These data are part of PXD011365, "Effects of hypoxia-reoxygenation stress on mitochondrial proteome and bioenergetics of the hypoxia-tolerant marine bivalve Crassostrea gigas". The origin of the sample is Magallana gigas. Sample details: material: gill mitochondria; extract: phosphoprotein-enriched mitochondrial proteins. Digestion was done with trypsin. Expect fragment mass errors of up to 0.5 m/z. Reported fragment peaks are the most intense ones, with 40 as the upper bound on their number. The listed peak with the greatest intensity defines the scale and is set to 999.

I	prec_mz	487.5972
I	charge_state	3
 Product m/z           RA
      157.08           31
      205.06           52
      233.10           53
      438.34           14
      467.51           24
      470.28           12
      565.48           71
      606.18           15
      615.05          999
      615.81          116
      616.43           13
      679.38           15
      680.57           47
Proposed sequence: TMVDRLNELLEK
Assignment confidence: 90%
Modifications: none; Elemental formula: C62H109N17O21S; Monoisotopic mass: 1459.7705 Da; Precursor error: -0.5 ppm; Matched intensity: 84%; Measured neutral mass: 1459.770 Da
Explained peaks: 565.48 -> y9^2 | 615.05 -> y10^2 | 680.57 -> y11^2 | 233.10 -> b2 | 205.06 -> a2